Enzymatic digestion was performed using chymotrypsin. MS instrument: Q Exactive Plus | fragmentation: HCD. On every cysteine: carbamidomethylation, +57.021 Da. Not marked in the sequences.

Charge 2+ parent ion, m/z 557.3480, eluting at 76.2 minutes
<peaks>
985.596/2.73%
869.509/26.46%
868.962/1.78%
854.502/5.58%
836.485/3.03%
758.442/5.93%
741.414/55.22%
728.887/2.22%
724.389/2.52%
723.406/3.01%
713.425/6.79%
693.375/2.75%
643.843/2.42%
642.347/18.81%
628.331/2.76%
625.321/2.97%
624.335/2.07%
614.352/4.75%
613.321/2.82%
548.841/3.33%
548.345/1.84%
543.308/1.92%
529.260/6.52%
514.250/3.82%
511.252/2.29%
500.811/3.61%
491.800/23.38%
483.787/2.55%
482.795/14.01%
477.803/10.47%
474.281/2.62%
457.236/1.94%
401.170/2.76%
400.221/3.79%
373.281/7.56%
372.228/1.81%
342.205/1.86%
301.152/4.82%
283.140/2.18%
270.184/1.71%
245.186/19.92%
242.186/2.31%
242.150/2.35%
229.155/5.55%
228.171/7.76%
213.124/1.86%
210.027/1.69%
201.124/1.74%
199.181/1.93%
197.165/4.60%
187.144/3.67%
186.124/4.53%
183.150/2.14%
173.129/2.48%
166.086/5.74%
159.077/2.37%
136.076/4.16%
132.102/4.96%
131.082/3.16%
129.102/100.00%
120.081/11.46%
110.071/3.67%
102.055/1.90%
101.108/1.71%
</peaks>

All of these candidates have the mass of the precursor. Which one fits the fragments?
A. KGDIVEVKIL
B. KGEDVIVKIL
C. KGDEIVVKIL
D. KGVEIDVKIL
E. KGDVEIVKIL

Select E (KGDVEIVKIL). Matches among the b and y ions: 10 for A, 10 for B, 10 for C, 9 for D and 12 for E.

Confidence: 99%
Peak assignments: a1 at 101.11; Imm-E at 102.06; y1 at 132.10; b2 at 186.12; int. VK at 228.17; int. KI at 242.19; y2 at 245.19; b3-H2O at 283.14; b3 at 301.15; int. VEI at 342.21; y3 at 373.28; b4 at 400.22; int. GDVE at 401.17; b9-H2O++ at 482.80; b9++ at 491.80; b5-H2O at 511.25; b5 at 529.26; prec-H2O++ at 548.35; a6 at 614.35; b6-H2O at 624.34; b6-NH3 at 625.32; b6 at 642.35; a7 at 713.43; b7-H2O at 723.41; b7-NH3 at 724.39; b7 at 741.41; b8 at 869.51; y9 at 985.60